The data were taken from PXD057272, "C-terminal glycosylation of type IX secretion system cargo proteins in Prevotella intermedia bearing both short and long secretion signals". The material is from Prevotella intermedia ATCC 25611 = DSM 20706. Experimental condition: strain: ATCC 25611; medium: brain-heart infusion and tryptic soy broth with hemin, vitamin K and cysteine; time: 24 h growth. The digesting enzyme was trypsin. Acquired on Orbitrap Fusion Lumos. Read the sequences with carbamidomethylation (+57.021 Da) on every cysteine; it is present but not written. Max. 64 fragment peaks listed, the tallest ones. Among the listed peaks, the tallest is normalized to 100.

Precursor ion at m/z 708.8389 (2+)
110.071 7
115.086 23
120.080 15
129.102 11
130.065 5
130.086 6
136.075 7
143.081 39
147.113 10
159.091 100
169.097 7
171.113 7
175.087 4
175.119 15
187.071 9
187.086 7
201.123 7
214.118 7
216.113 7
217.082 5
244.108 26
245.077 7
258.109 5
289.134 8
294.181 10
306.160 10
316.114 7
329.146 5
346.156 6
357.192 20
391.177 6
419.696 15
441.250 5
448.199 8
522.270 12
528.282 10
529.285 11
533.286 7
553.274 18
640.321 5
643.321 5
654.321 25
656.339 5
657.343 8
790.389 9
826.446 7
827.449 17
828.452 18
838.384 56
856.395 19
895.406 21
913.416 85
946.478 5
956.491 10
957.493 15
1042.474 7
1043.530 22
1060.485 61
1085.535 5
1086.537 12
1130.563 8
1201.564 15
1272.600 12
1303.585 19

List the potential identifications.
1. IGWFGW[Oxidation]TGSYAR [fairly high]

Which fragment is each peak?
120.08  imm F
136.08  imm Y
159.09  imm W
171.11  b2+
175.12  y1+
216.11  internal-GW-CO
244.11  internal-GW
357.19  b3+
391.18  internal-GWF
419.70  y7-H2O++
448.20  internal-GWFG
553.27  y5+
654.32  y6+
838.38  y7-H2O+
856.40  y7+
895.41  y8-H2O+
913.42  y8+
1042.47  y9-H2O+
1060.49  y9+
1303.59  y11+

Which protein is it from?
Porin (CTM50_00705, A0A2D3N9R7), residues 208 to 219; it is shared, with other genes numbering 13.

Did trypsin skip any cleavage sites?
Zero.

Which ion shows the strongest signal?
Ion: imm W. m/z: 159.091. Corresponds to the immonium ion of tryptophan.